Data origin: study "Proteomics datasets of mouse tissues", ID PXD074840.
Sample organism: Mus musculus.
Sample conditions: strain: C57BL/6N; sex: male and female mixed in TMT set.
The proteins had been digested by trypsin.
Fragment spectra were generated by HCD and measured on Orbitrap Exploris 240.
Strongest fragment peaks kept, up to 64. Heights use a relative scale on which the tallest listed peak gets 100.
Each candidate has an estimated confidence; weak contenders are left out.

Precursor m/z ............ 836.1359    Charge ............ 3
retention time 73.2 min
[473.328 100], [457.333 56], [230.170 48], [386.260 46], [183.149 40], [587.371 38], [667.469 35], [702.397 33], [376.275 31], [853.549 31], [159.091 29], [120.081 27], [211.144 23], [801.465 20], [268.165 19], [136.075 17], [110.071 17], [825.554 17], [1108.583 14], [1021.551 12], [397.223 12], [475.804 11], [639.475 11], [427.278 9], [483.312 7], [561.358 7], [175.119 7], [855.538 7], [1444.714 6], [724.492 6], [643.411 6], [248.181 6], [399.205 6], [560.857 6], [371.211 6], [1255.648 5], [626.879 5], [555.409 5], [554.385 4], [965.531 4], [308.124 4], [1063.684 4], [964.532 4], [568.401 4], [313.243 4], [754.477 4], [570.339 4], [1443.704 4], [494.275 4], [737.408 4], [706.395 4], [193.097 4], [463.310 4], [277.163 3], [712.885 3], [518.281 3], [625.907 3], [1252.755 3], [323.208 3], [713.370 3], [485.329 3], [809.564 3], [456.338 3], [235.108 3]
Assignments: 376.28: y1 +K[+229.1629]; 473.33: y2 +P; 587.37: y3 +N; 702.40: y4 +D; 801.47: y5 +V; 964.53: y6 +Y; 1021.55: y7 +G; 1108.58: y8 +S; 1255.65: y9 +F; 1443.70: y11 +GM; 457.33: b2 +VK[+229.1629]; 554.39: b3 +P; 667.47: b4 +I; 853.55: b5 +W; 427.28: b5^2+; 475.80: b6^2+ +P; 1063.68: b7 +I; 560.86: b8^2+ +G; 570.34: y3-17; 639.48: a4; 825.55: a5; 183.15: int PI-28; 211.14: int PI; 235.11: int FS; 268.17: int PIG; 308.12: int SGY; 397.22: int PIW; 399.21: int PIGM; 494.28: int PIWP; 568.40: int K[+229.1629]PI; 754.48: int K[+229.1629]PIW; 120.08: imm. F; 136.08: imm. Y; 159.09: imm. W; 230.17: tag ion; 561.36: b8^2+ isotope; 965.53: y6 isotope; 1444.71: y11 isotope
Match: VK[+229.1629]PIWPIGMFSGYVDNPK[+229.1629] (0.99)
Molecular formula: C114[13C]8H186N24[15N]2O28S; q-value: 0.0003; Protein: Acyl-coenzyme A synthetase ACSM2, mitochondrial (Acsm2, Q8K0L3); Taxon: Mus musculus; Order not shown by the fragments: V1-K2